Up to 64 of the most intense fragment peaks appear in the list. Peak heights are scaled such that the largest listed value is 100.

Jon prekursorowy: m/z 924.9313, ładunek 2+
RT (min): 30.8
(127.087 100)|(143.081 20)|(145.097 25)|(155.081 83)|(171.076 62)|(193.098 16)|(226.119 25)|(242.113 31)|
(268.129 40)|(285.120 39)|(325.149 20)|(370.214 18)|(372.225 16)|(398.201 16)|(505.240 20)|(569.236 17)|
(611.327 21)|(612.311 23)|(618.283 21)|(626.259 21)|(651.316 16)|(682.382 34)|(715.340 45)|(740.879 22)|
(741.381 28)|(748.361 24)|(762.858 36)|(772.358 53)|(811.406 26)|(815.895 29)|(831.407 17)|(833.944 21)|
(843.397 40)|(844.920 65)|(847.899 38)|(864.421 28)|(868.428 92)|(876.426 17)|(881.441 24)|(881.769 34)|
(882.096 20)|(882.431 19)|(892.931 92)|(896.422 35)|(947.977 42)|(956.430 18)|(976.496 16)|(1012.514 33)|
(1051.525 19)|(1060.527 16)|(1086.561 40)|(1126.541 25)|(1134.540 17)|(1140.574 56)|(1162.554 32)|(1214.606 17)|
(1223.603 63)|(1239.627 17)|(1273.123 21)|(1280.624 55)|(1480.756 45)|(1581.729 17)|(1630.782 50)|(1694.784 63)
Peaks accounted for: 505.24 is y5, 618.28 is y6, 715.34 is y7, 772.36 is y8, 843.40 is y9, 1126.54 is y12, 1223.60 is y13, 612.31 is y13(2+), 1280.62 is y14, 762.86 is y16(2+), 1581.73 is y17, 1694.78 is y18, 847.90 is y18(2+), 896.42 is y19(2+), 155.08 is b2, 268.13 is b3, 325.15 is b4, 569.24 is b6, 626.26 is b7, 1134.54 is b13, 127.09 is a2, 226.12 is AGP internal
Interpretation: GPP[Oxidation]GP[Oxidation]MGPP[Oxidation]GLAGPP[Oxidation]GESGR
Probability correct: 40%
Other candidates: GPP[Oxidation]GPM[Oxidation]GPP[Oxidation]GLAGPP[Oxidation]GESGR (35%)
Positional isomers that this scan does not fully resolve.

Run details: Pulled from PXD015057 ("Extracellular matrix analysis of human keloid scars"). Source species: Homo sapiens. Experimental condition: material: dermis (de-epithelialized skin); extract: 4 M guanidine hydrochloride (integral ECM fraction). Digest: trypsin. Spectra were acquired on Q Exactive.